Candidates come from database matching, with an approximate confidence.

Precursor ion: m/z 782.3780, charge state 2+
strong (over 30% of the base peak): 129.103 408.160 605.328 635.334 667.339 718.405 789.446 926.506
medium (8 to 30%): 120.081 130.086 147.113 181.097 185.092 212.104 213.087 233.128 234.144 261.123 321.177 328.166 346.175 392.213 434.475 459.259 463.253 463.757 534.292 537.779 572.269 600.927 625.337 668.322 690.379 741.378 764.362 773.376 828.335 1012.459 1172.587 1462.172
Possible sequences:
1) ETPYM(ox)HALAAAASSK (prob. 0.99)
Elemental formula: C67H106N18O23S; Precursor error: +1.0 ppm; Share of listed intensity explained: 71%; Backbone bonds with an ion: 11 of 14; Protein: Guanidinoacetate N-methyltransferase (GAMT, Q14353); Residues: 46-60; Protein's organism: Homo sapiens; Measured neutral mass: 1562.741 Da
What each peak is:
129.103 → y1-H2O
130.086 → y1-NH3
147.113 → y1
213.087 → b2-H2O
233.128 → int. PY-CO
234.144 → y2
261.123 → int. PY
321.177 → y3
392.213 → y4
408.160 → int. PYM(ox)
463.253 → y5
463.757 → y10^2
534.292 → y6
605.328 → y7
635.334 → y13-CH4SO^2
667.339 → y13^2
718.405 → y8
773.376 → precursor-H2O^2
789.446 → y9
828.335 → b7-H2O
926.506 → y10
1012.459 → b9-H2O

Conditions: In terms of species, the sample is from Homo sapiens. For these spectra the fragmentation method was HCD.